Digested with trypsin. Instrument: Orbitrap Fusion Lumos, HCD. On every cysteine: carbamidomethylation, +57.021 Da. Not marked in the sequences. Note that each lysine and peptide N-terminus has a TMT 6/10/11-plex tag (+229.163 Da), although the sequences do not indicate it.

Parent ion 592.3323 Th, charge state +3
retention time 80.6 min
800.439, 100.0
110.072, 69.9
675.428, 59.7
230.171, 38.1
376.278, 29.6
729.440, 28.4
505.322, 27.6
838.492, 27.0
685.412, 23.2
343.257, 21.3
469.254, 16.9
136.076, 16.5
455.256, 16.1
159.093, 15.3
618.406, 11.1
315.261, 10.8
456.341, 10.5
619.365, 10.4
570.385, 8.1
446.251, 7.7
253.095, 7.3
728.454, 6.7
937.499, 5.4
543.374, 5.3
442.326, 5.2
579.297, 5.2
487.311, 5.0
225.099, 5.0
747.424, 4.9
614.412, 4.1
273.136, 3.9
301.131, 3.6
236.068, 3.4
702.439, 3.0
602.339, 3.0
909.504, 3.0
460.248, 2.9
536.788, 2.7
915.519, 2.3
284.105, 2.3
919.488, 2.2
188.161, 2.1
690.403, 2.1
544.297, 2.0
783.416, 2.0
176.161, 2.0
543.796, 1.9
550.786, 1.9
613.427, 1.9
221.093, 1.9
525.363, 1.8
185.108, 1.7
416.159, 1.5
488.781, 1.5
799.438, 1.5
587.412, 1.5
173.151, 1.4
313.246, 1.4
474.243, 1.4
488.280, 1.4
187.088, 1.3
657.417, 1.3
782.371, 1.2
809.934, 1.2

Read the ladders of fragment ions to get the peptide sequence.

For the precursor at m/z 592.3323 in charge state 3+, the neutral mass is 1773.975 Da.

Starting from water plus a proton (19.018), the y series reads from the C-terminus:
y1 376.278: +357.260 = K(+229.16)
y2 505.322: +129.044 = E
y3 618.406: +113.084 = L/I
y4 675.428: +57.022 = G
y5 838.492: +163.064 = Y
Step from the last y ion to MH+: 936.49 = an unread stretch

The b-ion series, read from the N-terminus, with a start of 1.007 (one proton):
b1 343.257: +342.250 = L/I with the terminal +229.16
b2 456.341: +113.084 = L/I
b3 570.385: +114.044 = N
b4 685.412: +115.027 = D
b5 800.439: +115.027 = D
b6 937.499: +137.060 = H

The peptide assignment is ILNDDHYGLEK, for which the calculated mass is 1773.967 Da. These steps cannot tell L from I.

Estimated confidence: firm
Explained peaks: 110.072 immonium H, 136.076 immonium Y, 221.093 internal-YG, 225.099 internal-DH-28, 230.171 whole tag, 253.095 internal-DH, 273.136 internal-HY-28, 301.131 internal-HY, 315.261 a(1), 343.257 b(1), 376.278 y(1), 416.159 internal-DHY, 456.341 b(2), 460.248 b(6)-18^2, 469.254 b(6)^2, 487.311 y(2)-18, 488.280 y(6)^2, 488.781 y(6)^2+i, 505.322 y(2), 536.788 y(7)-18^2, 550.786 b(7)^2, 570.385 b(3), 579.297 b(8)^2, 618.406 y(3), 657.417 y(4)-18, 675.428 y(4), 685.412 b(4), 783.416 b(5)-17, 800.439 b(5), 838.492 y(5), 909.504 a(6), 919.488 b(6)-18, 937.499 b(6)